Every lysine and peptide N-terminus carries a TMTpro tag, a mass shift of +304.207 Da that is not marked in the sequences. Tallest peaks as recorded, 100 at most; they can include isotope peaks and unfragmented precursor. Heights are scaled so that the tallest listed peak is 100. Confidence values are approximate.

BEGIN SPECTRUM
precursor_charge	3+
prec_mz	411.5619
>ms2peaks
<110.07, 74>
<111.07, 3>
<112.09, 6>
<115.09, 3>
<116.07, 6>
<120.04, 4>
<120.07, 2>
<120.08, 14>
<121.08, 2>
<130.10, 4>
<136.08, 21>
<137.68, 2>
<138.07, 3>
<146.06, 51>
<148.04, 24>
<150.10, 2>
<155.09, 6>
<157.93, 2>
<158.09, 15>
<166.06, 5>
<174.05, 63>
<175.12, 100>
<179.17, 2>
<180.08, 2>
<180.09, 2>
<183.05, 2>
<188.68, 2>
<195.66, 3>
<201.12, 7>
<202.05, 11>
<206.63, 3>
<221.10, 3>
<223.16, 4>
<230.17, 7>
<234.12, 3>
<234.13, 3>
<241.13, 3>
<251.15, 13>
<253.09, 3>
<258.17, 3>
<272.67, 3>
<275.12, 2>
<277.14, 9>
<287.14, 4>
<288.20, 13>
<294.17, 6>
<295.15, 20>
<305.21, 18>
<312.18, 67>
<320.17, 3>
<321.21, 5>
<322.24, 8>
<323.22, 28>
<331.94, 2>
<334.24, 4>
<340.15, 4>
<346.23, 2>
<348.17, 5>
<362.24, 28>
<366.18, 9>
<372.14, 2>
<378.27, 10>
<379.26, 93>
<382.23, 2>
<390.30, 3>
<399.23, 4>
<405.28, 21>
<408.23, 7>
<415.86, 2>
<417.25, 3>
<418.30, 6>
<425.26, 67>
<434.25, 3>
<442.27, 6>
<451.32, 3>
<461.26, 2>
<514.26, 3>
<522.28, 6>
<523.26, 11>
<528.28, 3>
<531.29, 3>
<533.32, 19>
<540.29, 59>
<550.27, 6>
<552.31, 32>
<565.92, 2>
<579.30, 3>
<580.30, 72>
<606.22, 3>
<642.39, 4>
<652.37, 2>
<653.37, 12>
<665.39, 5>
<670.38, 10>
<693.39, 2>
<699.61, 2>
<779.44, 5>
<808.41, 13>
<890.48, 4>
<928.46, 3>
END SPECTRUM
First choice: GW[Dioxidation]IDLHR, fairly confident
Elemental formula: C49[13C]7H86N14[15N]2O15
Error: +0.4 ppm
Bonds covered: 6 of 6
Taxon: Mus musculus
Interpreted peaks: y1 175.12; y2 312.18; y3 425.26; y4 540.29; y5 653.37; b1 362.24; b2 580.30; b3 693.39; b4 808.41; y1-NH3 158.09; y2-H2O 294.17; y2-NH3 295.15; y3-NH3 408.23; y4-H2O 522.28; y4-NH3 523.26; a1 334.24; a2 552.31; a3 665.39; int(LH-CO) 223.16; int(LH) 251.15; int(DLH) 366.18; imm. H 110.07; imm. R-NH3 112.09; intact tag 305.21; imm. H iso1 111.07

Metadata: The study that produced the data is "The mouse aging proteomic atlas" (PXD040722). The sample was prepared from Mus musculus. The sample: strain: C57BL/6J; genotype: wild type; mixed in run: ages 6, 15, 24 and 30 months. The protease used was trypsin. Acquisition was done on Orbitrap Fusion Lumos.